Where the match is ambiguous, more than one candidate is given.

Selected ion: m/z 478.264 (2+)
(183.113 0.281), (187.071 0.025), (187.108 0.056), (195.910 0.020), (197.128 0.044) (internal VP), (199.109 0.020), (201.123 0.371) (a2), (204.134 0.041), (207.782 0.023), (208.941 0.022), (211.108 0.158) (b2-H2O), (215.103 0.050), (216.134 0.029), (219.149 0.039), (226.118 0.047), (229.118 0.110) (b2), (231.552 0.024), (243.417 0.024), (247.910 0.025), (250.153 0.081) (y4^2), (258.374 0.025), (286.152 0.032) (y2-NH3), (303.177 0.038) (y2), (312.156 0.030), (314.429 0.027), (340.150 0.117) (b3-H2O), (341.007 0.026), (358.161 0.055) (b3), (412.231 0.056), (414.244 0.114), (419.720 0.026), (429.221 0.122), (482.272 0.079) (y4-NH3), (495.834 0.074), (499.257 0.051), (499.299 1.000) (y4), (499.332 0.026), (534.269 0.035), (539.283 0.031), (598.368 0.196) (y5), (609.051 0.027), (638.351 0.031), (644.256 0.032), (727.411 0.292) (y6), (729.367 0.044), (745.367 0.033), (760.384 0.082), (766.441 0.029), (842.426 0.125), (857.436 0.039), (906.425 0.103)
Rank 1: EVEVPVQR
Estimated confidence: almost certain
Alternatives: none close
Modifications: none; Formula: C41H70N12O14; Share of listed intensity explained: 57%; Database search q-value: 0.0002; Residues the ladder does not order: E1-V2, P5-V6, Q7-R8

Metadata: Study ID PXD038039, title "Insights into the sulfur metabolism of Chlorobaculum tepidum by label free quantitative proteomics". This sample is of Chlorobaculum tepidum TLS origin. The proteins had been digested by trypsin. Fragmentation was carried out by HCD.